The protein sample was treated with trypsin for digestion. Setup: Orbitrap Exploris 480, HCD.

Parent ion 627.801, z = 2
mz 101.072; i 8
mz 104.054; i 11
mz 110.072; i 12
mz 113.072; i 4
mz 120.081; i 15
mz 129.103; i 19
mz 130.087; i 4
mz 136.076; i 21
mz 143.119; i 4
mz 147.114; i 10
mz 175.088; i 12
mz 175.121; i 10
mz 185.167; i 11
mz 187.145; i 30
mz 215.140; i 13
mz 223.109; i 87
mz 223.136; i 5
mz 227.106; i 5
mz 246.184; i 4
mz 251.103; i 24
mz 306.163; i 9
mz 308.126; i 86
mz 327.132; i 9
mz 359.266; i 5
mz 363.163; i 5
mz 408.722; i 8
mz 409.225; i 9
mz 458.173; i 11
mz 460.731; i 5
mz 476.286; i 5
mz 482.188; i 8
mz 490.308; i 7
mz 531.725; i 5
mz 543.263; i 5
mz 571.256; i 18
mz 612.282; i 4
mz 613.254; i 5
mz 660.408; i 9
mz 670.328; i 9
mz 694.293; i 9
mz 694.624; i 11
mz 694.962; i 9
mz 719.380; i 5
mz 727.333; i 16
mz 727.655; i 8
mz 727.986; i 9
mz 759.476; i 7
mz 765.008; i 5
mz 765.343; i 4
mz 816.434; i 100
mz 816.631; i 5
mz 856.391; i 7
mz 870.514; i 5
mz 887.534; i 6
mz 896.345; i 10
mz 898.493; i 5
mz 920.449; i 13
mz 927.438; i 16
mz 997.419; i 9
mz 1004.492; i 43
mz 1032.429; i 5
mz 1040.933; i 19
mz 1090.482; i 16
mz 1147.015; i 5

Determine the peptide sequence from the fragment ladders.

With a charge of 2+, the precursor at m/z 627.801 amounts to 1253.587 Da as a neutral molecule.

For the y series, read from the C-terminus and start from water plus a proton (19.018):
y1 147.114: +128.096 = K
y2 246.184: +99.070 = V
y3 359.266: +113.082 = L/I
y4 490.308: +131.042 = M
y6 719.380: +229.072 = possibly D + N
y7 816.434: +97.054 = P
y9 1004.492: +188.058 = possibly G + M
Last y ion to whole peptide (MH+): 250.10 = possibly S + Y

From the N-terminus, the b series, with one proton (1.007) as its origin:
b2 251.103: +250.096 = possibly C + F, or S + Y
b3 308.126: +57.023 = G
b 896.345: +588.219 = a gap, not read here
Step from the final b ion to the whole peptide (MH+ - H2O): 340.24 = a gap, not read here

Between the cleavages of b 308.126 and y 816.434, by the precursor mass: 131.04 = M

That gives <gap 250.096>GMP<gap 229.072>MLVK; these steps do not settle the rest. L = Leu or Ile.

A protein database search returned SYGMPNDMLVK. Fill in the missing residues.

The gap of 250.096 is SY, calculated 250.095.
The gap of 229.072 is ND, calculated 229.070.
The peptide's calculated mass is 1253.578 Da.

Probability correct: 0.99
Peak identities:
104.054  immonium M
129.103  y1-H2O
130.087  y1-NH3
136.076  immonium Y
147.114  y1
223.109  a2
246.184  y2
251.103  b2
308.126  b3
327.132  int. PND
359.266  y3
408.722  y7(2+)
409.225  y7(2+) 13C
458.173  int. MPND
490.308  y4
571.256  int. PNDML
670.328  int. PNDMLV
719.380  y6
816.434  y7
896.345  b8
1004.492  y9
1090.482  b10-H2O
Probable second peptide in the scan: HDGDTGSPEVQVALLTSR, 3+, precursor 627.99. Ions: y1 175.121, y4 476.286, y6 660.408, y7 759.476, y8 887.534